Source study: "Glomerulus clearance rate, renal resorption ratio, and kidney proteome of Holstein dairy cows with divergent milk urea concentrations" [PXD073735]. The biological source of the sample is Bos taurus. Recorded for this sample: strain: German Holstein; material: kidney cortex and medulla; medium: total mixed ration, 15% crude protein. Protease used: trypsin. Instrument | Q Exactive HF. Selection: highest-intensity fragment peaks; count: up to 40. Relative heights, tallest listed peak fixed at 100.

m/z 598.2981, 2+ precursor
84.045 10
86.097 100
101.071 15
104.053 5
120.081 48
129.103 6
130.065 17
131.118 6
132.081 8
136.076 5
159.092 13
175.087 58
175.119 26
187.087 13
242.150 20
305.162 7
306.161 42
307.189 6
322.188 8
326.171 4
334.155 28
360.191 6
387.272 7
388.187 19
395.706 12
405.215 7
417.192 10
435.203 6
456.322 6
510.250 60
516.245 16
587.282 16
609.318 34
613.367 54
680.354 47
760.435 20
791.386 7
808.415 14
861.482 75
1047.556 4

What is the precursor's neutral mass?
Taking the proton mass 1.00728 off the m/z and then multiplying by 2 gives 1194.582 Da.

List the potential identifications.
[Gln->pyro-Glu]-QYLQAVGMFR
P(correct): 0.99

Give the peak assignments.
* 175.119 = y1+
* 322.188 = y2+
* 510.250 = y4+
* 609.318 = y5+
* 305.162 = y5++
* 680.354 = y6+
* 808.415 = y7+
* 388.187 = b3+
* 516.245 = b4+
* 587.282 = b5+
* 791.386 = y7-NH3+
* 84.045 = a1+
* 360.191 = a3+
* 242.150 = LQ internal
* 405.215 = YLQ internal
* 86.097 = imm L/I
* 101.071 = imm Q
* 104.053 = imm M
* 120.081 = imm F
* 136.076 = imm Y
Likely also present: FWTFPEVLR/2 at m/z 597.82, with b2+ 334.155, y3+ 387.272, b3+ 435.203, y5+ 613.367, y6+ 760.435, y7+ 861.482, y8+ 1047.556